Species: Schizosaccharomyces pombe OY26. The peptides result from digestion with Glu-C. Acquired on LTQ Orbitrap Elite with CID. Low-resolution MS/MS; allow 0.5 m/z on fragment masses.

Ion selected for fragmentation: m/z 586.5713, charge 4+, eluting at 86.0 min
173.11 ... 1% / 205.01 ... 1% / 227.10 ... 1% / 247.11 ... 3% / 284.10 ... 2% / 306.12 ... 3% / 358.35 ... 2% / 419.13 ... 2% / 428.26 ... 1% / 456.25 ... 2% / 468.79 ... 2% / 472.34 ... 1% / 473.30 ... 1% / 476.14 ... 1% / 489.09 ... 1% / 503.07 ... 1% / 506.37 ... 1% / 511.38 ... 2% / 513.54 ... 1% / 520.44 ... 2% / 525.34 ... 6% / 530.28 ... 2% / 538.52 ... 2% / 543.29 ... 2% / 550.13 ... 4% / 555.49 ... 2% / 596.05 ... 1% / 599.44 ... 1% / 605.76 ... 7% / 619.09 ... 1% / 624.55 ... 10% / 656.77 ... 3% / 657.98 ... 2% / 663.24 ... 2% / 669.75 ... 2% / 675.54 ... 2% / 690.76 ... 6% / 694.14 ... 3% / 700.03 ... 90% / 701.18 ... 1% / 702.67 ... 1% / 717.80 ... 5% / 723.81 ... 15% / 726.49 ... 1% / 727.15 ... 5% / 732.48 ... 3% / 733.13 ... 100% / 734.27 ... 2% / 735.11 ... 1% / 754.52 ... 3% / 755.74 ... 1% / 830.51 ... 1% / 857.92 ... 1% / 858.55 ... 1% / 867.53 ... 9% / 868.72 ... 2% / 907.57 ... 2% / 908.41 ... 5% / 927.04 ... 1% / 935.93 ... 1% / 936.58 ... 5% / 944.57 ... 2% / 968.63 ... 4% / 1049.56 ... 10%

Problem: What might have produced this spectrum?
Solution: LSKLLGKPVKFLDDC[+57.0215]VGPEVE
Conf.: confident

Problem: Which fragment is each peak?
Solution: 247.11 y2, 624.55 b17+++, 700.03 b19+++, 733.13 b20+++, 907.57 b16++, 936.58 b9, 1049.56 b19++